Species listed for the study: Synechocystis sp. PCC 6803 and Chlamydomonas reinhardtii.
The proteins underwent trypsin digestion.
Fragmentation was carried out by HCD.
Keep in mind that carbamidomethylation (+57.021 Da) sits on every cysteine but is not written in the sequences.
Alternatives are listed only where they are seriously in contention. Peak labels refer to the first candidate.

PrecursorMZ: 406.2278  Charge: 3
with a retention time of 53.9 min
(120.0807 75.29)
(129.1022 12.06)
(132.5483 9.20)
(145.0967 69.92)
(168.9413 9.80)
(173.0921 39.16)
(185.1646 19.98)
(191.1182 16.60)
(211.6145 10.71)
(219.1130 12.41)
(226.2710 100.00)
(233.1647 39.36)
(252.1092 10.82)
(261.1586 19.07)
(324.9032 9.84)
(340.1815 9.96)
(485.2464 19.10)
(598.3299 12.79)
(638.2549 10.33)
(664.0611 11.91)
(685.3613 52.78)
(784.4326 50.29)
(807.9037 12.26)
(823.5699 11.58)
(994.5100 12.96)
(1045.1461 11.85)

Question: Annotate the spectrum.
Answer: immonium F (120.0807) | y1-H2O (129.1022) | a2 (145.0967) | b2 (173.0921) | int. AF-CO (191.1182) | int. AF (219.1130) | int. HN (252.1092) | y2 (261.1586) | y4 (485.2464) | y5 (598.3299) | y6 (685.3613) | y7 (784.4326)

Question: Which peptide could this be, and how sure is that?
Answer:
1. TAFLVSLSHNK, 99%

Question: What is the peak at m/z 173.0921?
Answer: The peak at m/z 173.0921 belongs to b2, i.e. the first 2 residues (TA), charge 1+.

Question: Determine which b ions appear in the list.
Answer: b2.